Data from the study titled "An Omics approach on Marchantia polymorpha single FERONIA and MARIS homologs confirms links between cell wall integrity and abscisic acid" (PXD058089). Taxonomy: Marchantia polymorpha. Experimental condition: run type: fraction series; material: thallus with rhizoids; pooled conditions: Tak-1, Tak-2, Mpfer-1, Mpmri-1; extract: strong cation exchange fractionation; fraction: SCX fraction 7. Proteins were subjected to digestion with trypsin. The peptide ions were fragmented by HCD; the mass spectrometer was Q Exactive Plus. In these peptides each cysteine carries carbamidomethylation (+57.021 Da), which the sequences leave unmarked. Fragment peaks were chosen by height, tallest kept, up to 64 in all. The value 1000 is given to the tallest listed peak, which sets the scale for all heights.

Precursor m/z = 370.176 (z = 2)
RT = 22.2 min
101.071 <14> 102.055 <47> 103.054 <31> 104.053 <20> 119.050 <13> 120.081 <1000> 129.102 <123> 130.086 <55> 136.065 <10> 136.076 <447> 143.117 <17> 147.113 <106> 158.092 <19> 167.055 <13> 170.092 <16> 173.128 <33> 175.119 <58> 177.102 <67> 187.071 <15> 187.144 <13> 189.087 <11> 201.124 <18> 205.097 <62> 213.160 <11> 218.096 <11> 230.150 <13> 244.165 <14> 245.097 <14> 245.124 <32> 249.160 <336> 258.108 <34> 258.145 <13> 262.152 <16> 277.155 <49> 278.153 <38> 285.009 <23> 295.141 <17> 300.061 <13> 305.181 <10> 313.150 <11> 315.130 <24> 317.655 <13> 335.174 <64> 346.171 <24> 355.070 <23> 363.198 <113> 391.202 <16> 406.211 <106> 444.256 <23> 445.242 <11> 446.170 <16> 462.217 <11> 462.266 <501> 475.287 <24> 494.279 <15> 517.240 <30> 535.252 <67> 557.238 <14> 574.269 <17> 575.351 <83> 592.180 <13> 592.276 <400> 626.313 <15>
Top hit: FGEAGMK
ID confidence: 99%
Modifications: none
Explained intensity: 51%
Bonds covered: 6 of 6
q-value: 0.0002
Observed mass: 738.337 Da
Order taken from the database: none
Fragment matches:
101.071 <14>[?] 102.055 <47>[immonium E] 103.054 <31>[?] 104.053 <20>[immonium M] 119.050 <13>[?] 120.081 <1000>[immonium F] 129.102 <123>[y1-H2O] 130.086 <55>[y1-NH3] 136.065 <10>[?] 136.076 <447>[?] 143.117 <17>[?] 147.113 <106>[y1] 158.092 <19>[?] 167.055 <13>[?] 170.092 <16>[?] 173.128 <33>[?] 175.119 <58>[?] 177.102 <67>[a2] 187.071 <15>[int GE] 187.144 <13>[?] 189.087 <11>[?] 201.124 <18>[?] 205.097 <62>[b2] 213.160 <11>[?] 218.096 <11>[?] 230.150 <13>[?] 244.165 <14>[?] 245.097 <14>[?] 245.124 <32>[?] 249.160 <336>[?] 258.108 <34>[int GEA] 258.145 <13>[?] 262.152 <16>[?] 277.155 <49>[?] 278.153 <38>[y2] 285.009 <23>[?] 295.141 <17>[?] 300.061 <13>[?] 305.181 <10>[?] 313.150 <11>[?] 315.130 <24>[int GEAG] 317.655 <13>[?] 335.174 <64>[y3] 346.171 <24>[?] 355.070 <23>[?] 363.198 <113>[?] 391.202 <16>[?] 406.211 <106>[y4] 444.256 <23>[?] 445.242 <11>[?] 446.170 <16>[?] 462.217 <11>[?] 462.266 <501>[?] 475.287 <24>[?] 494.279 <15>[?] 517.240 <30>[y5-H2O] 535.252 <67>[y5] 557.238 <14>[?] 574.269 <17>[y6-H2O] 575.351 <83>[?] 592.180 <13>[?] 592.276 <400>[y6] 626.313 <15>[?]